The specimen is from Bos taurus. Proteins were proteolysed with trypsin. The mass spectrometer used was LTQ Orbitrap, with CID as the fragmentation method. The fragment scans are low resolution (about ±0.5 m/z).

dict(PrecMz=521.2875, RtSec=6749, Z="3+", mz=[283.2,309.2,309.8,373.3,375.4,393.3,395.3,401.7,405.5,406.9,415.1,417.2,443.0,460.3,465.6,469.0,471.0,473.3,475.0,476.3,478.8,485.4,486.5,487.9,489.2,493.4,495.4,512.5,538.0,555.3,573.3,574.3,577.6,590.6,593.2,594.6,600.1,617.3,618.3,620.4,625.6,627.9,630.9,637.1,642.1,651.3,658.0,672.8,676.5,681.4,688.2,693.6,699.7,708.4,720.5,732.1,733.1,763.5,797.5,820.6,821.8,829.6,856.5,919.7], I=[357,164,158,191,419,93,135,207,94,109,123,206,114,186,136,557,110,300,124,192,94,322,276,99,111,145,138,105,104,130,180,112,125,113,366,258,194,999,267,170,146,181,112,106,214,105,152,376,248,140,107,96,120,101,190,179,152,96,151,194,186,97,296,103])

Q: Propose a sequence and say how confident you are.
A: VTSLTAC[Carbamidomethyl]LVNQSLR
Conf.: 98%

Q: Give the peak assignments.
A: 375.4 is y3+ | 473.3 is b9++ | 495.4 is y8++ | 573.3 is b6+ | 594.6 is b11++ | 617.3 is y5+ | 618.3 is y5+ iso1 | 681.4 is y12++ | 732.1 is y13++ | 829.6 is y7+

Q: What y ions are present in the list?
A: y3, y5, y7, y8, y12 and y13.

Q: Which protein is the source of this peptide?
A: Thy-1 membrane glycoprotein (THY1, F6QMY2), residues 65 to 78.

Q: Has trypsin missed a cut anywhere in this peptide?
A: None were missed.